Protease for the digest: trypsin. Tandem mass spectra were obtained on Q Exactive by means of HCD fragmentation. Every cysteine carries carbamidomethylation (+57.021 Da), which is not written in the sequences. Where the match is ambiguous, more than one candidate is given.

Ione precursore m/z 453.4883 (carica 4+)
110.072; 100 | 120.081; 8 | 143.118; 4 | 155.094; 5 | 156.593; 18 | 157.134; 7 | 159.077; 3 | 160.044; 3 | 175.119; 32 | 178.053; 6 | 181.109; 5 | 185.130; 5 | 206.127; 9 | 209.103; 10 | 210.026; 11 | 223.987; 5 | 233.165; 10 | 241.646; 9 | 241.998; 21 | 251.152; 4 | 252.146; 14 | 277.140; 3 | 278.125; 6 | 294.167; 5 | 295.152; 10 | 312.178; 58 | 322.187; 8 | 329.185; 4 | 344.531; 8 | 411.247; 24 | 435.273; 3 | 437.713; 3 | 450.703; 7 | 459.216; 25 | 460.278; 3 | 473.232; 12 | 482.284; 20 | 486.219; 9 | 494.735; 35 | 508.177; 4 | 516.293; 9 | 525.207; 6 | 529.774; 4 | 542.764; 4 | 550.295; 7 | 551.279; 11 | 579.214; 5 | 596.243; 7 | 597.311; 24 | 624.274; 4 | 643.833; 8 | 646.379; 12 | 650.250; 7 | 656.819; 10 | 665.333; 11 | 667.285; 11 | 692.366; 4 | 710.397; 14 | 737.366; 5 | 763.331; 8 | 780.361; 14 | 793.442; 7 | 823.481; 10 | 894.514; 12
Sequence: HR[Deamidated]DDAALHALLDAVHR (80%)
What each peak is: y1+ 175.119; y2+ 312.178; y2++ 156.593; y3+ 411.247; y3++ 206.127; y4+ 482.284; y4++ 241.646; y5+ 597.311; y6+ 710.397; y7+ 823.481; y8+ 894.514; y9++ 516.293; y9+++ 344.531; b2+ 295.152; b4+ 525.207; b5+ 596.243; b6+ 667.285; b7+ 780.361; b8++ 459.216; b9++ 494.735; b10++ 551.279; b12++ 665.333; y2-H2O+ 294.167; b2-H2O+ 277.140; b2-NH3+ 278.125; b4-NH3+ 508.177; b5-NH3+ 579.214; b6-NH3+ 650.250; b8-NH3++ 450.703; b9-NH3++ 486.219; b10-NH3++ 542.764; b12-NH3++ 656.819; internal AL-CO 157.134; internal HA-CO 181.109; internal AL 185.130; internal HA 209.103; internal LH 251.152; internal ALH 322.187; internal LHAL 435.273; immonium H 110.072